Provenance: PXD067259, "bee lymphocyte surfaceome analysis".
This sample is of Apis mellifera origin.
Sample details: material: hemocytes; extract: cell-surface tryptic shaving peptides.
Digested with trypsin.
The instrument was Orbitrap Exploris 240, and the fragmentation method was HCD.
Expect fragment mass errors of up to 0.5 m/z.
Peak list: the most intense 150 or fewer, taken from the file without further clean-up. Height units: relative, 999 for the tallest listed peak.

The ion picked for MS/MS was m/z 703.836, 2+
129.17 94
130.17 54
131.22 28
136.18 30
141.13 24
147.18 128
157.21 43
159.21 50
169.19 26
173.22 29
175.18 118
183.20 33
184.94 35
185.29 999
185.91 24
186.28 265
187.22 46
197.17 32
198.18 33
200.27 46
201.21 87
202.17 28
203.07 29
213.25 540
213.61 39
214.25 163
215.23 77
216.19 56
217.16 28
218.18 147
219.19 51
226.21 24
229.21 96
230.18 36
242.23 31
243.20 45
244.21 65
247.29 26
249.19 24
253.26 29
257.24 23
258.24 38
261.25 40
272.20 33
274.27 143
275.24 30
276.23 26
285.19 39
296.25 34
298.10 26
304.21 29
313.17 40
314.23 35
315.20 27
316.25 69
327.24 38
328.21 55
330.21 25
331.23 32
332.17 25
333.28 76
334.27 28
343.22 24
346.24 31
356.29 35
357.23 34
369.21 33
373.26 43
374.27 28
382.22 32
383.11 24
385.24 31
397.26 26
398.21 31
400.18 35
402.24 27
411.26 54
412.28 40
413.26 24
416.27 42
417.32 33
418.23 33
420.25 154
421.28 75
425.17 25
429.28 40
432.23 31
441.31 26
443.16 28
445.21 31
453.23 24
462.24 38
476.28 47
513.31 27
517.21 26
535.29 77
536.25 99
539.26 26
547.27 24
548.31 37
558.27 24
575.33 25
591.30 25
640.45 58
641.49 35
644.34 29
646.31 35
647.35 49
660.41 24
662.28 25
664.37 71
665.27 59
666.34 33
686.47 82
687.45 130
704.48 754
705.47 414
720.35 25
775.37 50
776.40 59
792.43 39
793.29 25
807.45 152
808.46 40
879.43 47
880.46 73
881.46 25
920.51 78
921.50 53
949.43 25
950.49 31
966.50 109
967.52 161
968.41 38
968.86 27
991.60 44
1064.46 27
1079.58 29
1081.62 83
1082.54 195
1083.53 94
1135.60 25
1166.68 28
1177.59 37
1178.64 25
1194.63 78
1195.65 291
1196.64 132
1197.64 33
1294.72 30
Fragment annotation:
- y1-H2O, 129.17
- y1, 147.18
- a2, 185.29
- y2-NH3, 201.21
- b2, 213.25
- y2, 218.18
- y3-NH3, 316.25
- y3, 333.28
- y4-H2O, 402.24
- y4, 420.25
- b4, 441.31
- y5, 535.29
- y6-H2O, 646.31
- y6, 664.37
- y7-NH3, 775.37
- y7, 792.43
- y7 isotope, 793.29
- y8, 879.43
- y9-NH3, 949.43
- y9, 966.50
- y10-NH3, 1064.46
- y10, 1081.62
- y11-NH3, 1177.59
- y11-NH3 isotope, 1178.64
- y11, 1194.63
Hits:
1) IVLDSSQEDSDAK [99%]
Calculated monoisotopic mass: 1405.6573 Da
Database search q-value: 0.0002
Source protein: Restin homolog (LOC100576717, A0A7M7GAZ3)
Position in protein: 446-458
Taxon: Apis mellifera
Observed mass: 1405.657 Da